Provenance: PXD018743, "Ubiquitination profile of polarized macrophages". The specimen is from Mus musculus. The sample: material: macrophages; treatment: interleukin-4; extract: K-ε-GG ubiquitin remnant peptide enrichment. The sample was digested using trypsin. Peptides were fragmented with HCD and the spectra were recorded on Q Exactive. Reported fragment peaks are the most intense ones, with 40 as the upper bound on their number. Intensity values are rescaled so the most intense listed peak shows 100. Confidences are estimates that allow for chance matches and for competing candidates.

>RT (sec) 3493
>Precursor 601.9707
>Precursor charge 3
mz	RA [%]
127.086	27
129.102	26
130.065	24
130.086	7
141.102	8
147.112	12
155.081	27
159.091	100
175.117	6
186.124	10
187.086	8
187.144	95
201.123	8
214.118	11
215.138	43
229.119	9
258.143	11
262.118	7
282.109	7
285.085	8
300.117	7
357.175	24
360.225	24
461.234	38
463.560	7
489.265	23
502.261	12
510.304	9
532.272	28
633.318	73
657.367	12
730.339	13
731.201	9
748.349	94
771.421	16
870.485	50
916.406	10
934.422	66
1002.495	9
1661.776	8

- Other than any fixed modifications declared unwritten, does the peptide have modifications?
  Yes, as follows: a diglycine remnant of ubiquitin on K4.

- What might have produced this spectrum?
  GPIK[+114.0429]FNVWDTAGQEK, probability 0.99

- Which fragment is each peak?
  127.086 -> a2; 129.102 -> y1-H2O; 130.086 -> y1-NH3; 147.112 -> y1; 155.081 -> b2; 159.091 -> W immonium; 186.124 -> NV-CO internal; 214.118 -> NV internal; 258.143 -> y2-H2O; 262.118 -> FN internal; 461.234 -> y4; 510.304 -> b4; 532.272 -> y5; 633.318 -> y6; 657.367 -> b5; 730.339 -> y7-H2O; 748.349 -> y7; 771.421 -> b6; 870.485 -> b7; 916.406 -> y8-H2O; 934.422 -> y8

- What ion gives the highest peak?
  m/z 159.091, ion W immonium, the immonium ion of tryptophan.

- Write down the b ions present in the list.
  b2, b4, b5, b6 and b7.

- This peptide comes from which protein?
  GTP-binding nuclear protein Ran, testis-specific isoform (Rasl2-9, Q61820), residues 57 to 71 (not unique: other genes encoding it, 2).

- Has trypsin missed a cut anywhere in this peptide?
  Zero missed sites.